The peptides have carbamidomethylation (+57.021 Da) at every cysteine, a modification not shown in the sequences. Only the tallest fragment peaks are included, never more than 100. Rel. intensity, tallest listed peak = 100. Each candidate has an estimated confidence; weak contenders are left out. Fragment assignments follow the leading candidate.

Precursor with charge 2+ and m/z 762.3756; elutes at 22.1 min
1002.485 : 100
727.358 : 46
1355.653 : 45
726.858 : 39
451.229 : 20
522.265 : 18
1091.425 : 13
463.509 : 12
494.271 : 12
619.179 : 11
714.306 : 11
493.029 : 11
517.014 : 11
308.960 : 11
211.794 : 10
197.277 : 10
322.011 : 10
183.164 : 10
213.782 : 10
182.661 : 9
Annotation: 1002.485 y10, 1355.653 y13, 726.858 y14++, 522.265 b5, 494.271 a5, 451.229 internal PPQQ, 727.358 y14++ M+1
Candidate: APPQQPPSSSSSTPR - tentative, 60%

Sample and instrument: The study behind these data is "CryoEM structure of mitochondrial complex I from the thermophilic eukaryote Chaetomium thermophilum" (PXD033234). Derived from Thermochaetoides thermophila. Sample details: material: purified mitochondrial complex I. Digestion: trypsin. The mass spectrometer used was Orbitrap Fusion Lumos, with HCD as the fragmentation method.